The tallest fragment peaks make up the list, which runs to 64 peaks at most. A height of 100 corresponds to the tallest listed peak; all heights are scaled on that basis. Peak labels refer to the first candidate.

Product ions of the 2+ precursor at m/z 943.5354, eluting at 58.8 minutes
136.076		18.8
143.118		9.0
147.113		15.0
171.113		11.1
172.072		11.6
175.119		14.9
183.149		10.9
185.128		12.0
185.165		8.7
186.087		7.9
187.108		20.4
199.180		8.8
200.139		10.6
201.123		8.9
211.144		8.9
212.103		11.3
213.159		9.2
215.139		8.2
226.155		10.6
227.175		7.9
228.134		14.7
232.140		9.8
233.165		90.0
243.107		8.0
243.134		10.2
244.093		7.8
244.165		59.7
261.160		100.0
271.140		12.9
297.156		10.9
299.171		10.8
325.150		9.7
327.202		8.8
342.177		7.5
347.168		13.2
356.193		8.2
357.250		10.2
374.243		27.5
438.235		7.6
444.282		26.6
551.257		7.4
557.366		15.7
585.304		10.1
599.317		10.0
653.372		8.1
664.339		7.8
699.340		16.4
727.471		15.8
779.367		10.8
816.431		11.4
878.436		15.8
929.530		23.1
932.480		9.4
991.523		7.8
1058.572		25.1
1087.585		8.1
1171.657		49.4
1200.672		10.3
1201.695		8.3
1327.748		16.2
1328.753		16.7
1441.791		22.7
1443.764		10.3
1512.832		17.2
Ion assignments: 143.118 internal GI-28, 147.113 y1, 171.113 internal GI, 172.072 internal NG, 183.149 internal LP-28, 185.128 internal IA, 185.165 internal VL-28, 186.087 internal AN, 199.180 internal II-28, 201.123 internal IS, 211.144 internal LP, 213.159 internal VL, 215.139 internal LE-28, 226.155 y2-18, 227.175 internal II, 233.165 a2, 243.107 internal ANG, 243.134 internal LE, 244.165 y2, 261.160 b2, 271.140 internal NGV, 299.171 internal IAN, 342.177 internal ANGV, 356.193 internal IANG, 357.250 y3, 374.243 b3, 444.282 y4, 557.366 y5, 599.317 b6-17, 727.471 y7, 929.530 y9, 1058.572 y10, 1171.657 y11, 1327.748 y13, 1328.753 y13 iso1, 1441.791 y14, 1512.832 y15
Putative peptide: FIIANGVLESDGIISLPK [confident]
Mods: none
Elemental formula: C87H144N20O26
Theoretical neutral mass: 1885.0561 Da
Precursor mass error: +0.1 ppm
Source protein: 4Fe-4S ferredoxin-type domain-containing protein (Cthe_1172, A3DEM5)
Position in protein: 130-147
Organism: Acetivibrio thermocellus
Measured neutral mass: 1885.056 Da

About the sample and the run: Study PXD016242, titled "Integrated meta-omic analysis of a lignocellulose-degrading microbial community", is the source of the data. Sample details: organism: SEM1b microbial consortium (Ruminiclostridium thermocellum, Coprothermobacter proteolyticus, Methanothermobacter thermautotrophicus and others); material: cells from culture; medium: spruce cellulose medium; time: 23 h. The proteins had been digested by trypsin. Setup: Q Exactive, HCD.